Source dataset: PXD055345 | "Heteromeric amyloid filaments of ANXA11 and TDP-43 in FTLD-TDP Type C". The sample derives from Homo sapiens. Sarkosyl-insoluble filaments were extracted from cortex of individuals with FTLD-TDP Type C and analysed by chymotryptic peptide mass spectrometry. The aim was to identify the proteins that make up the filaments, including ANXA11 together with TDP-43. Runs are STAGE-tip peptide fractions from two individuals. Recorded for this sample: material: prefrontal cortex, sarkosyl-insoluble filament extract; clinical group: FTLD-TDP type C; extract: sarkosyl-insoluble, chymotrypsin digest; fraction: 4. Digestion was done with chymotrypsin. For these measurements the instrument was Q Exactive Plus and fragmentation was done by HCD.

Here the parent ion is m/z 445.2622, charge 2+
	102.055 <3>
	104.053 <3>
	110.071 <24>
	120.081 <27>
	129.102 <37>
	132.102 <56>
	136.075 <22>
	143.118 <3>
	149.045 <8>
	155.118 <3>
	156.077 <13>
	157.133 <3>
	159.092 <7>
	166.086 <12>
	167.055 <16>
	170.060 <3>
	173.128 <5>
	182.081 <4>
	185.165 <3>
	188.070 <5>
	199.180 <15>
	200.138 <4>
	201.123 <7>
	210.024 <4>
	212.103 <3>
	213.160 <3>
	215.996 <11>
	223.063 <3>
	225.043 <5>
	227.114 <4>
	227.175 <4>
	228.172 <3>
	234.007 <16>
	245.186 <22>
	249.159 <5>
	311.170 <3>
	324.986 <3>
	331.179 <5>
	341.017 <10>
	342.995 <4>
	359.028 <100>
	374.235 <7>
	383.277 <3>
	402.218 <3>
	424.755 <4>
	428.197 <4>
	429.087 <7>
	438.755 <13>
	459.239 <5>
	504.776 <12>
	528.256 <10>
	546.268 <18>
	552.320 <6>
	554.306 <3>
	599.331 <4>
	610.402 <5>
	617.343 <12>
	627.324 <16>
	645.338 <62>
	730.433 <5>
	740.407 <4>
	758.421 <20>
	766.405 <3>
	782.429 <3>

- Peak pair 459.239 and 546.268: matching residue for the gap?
  The two peaks differ by 87.029; this matches serine (S), residue mass 87.032.

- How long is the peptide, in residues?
  9 residues long.

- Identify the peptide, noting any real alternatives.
  KAMAGSVLL (near certain)

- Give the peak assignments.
  104.053 is imm. M; 132.102 is y1; 200.138 is b2; 227.175 is y2-H2O; 245.186 is y2; 331.179 is b3; 402.218 is b4; 459.239 is b5; 528.256 is b6-H2O; 546.268 is b6; 617.343 is a7; 627.324 is b7-H2O; 645.338 is b7; 740.407 is b8-H2O; 758.421 is b8

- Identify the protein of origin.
  Cytoplasmic FMR1-interacting protein 2 (CYFIP2, Q96F07), residues 739 to 747.

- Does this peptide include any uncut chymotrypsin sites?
  missed=1; after L8.

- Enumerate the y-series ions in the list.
  y1 and y2.

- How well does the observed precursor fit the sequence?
  m/z (calc) = 445.2624; error = -0.5 ppm.